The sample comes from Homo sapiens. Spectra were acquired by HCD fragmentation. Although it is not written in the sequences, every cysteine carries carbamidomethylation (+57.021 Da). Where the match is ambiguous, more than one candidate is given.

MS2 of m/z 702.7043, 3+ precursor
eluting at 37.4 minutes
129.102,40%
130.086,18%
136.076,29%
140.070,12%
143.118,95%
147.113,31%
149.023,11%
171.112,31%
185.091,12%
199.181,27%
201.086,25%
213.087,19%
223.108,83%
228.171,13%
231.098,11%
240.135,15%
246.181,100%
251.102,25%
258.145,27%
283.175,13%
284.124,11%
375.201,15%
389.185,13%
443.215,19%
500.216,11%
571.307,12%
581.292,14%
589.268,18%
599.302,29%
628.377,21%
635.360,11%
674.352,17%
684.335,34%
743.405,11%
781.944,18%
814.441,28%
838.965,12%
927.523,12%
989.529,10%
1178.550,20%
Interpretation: ETAENPRPVGQLADRPEVK
Estimated probability: 0.90
Lower-ranked matches: none in contention
Calculated monoisotopic mass: 2105.0865 Da
Matched intensity: 34%
Fragment ions: y1-H2O = 129.102, y1-NH3 = 130.086, y1 = 147.113, b2-H2O = 213.087, y2-H2O = 228.171, b2 = 231.098, y2 = 246.181, b3-H2O = 284.124, y5 = 628.377, int PRPVGQ = 635.360, y6 = 743.405, y7 = 814.441, y8 = 927.523